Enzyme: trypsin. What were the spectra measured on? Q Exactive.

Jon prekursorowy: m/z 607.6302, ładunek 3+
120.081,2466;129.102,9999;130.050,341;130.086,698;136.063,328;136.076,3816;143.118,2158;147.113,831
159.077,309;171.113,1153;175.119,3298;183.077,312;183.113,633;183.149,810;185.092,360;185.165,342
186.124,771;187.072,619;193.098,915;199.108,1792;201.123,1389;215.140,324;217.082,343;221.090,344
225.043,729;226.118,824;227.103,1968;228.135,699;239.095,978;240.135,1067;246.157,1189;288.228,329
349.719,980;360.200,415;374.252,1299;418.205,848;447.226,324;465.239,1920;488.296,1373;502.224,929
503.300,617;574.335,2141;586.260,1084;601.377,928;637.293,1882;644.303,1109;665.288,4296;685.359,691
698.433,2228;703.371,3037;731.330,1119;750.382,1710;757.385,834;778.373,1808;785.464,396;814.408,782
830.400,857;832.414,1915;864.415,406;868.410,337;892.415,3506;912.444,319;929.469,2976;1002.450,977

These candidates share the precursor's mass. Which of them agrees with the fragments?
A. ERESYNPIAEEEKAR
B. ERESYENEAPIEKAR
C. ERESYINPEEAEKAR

(C)
Looking at matched b and y ions, we get 7 for A, 6 for B and 13 for C.

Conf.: secure
Interpreted peaks: b_5 = 665.29, imm(Y) = 136.08, b_7 = 892.42, y_1 = 175.12, y_6 = 703.37, y_8 = 929.47, y_5 = 574.34, internal-PE = 227.10, y_8 2+ = 465.24, y_7 = 832.41, a_5 = 637.29, b_6 = 778.37, internal-PE-CO = 199.11, a_6 = 750.38, y_3 = 374.25, y_2 = 246.16, b_4 = 502.22, y_7-H2O = 814.41, internal-IN = 228.14, y_6-H2O = 685.36, y_4 = 503.30, a_7 = 864.42, internal-ES = 217.08, y_8-NH3 = 912.44